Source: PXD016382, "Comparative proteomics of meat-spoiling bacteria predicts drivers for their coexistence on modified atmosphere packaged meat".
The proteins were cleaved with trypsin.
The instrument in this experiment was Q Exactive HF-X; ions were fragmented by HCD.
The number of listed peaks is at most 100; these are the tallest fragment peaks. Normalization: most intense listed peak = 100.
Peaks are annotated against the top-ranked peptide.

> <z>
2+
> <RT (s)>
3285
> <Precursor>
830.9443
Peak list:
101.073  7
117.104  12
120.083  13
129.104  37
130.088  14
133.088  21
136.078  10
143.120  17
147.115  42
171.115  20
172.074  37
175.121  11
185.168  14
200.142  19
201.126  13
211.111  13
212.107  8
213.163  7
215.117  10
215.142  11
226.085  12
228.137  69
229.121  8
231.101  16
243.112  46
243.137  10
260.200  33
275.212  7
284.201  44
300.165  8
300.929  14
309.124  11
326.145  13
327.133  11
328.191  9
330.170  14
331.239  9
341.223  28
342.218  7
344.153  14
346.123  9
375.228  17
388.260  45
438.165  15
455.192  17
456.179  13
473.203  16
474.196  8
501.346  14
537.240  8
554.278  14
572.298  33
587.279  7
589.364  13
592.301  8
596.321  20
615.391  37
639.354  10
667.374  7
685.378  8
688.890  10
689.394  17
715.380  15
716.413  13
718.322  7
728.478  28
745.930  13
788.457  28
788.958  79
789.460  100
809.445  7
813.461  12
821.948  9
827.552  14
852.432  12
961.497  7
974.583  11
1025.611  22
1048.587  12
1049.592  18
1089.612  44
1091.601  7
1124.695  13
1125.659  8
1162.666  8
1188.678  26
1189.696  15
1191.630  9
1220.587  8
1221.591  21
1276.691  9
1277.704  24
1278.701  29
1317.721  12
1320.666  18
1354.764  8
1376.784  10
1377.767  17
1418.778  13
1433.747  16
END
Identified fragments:
y1: 147.12
y2: 260.20
y3: 331.24
y4: 388.26
y5: 501.35
y6: 615.39
y7: 728.48
y8: 827.55
y9: 974.58
y10: 1089.61
y11: 1188.68
y12: 1317.72
y13: 1418.78
b2: 172.07
b3: 243.11
b5: 473.20
y1-H2O: 129.10
y1-NH3: 130.09
y10-CH4SO: 1025.61
b3-NH3: 226.09
b4-NH3: 327.13
b5-H2O: 455.19
b5-NH3: 456.18
a3: 215.12
int TEV: 330.17
int INI: 341.22
What it could be:
1) NGATEVDM(ox)VINIGALK (0.99)
Elemental formula: C70H121N19O25S
Calculated mass: 1659.8502 Da
Precursor error: +14.4 ppm
Bond coverage: 14 of 15
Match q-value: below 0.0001
Source protein: Deoxyribose-phosphate aldolase (deoC, A0A5F0MBS3)
Taxon: Carnobacterium divergens